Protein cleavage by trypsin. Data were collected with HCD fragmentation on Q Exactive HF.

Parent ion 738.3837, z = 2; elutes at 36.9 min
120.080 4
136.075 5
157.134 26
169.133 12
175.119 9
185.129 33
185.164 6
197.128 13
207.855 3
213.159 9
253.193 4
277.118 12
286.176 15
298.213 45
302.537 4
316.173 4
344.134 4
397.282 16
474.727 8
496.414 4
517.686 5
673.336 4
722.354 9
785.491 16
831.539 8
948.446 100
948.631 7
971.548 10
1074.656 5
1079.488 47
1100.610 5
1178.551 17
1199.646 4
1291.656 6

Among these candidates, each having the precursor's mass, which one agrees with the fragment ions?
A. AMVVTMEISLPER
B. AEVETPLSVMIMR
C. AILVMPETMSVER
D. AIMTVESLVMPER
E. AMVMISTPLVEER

The answer is C. For the b and y ions, the match counts are 1 for A, 1 for B, 9 for C, 4 for D and 1 for E.

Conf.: very high, 99%
Labelled peaks:
a2 157.13
y1 175.12
b2 185.13
internal LV-CO 185.16
internal LV 213.16
b3 298.21
b4 397.28
y8 2+ 474.73
y6 722.35
y8 948.45
y9 1079.49
y10 1178.55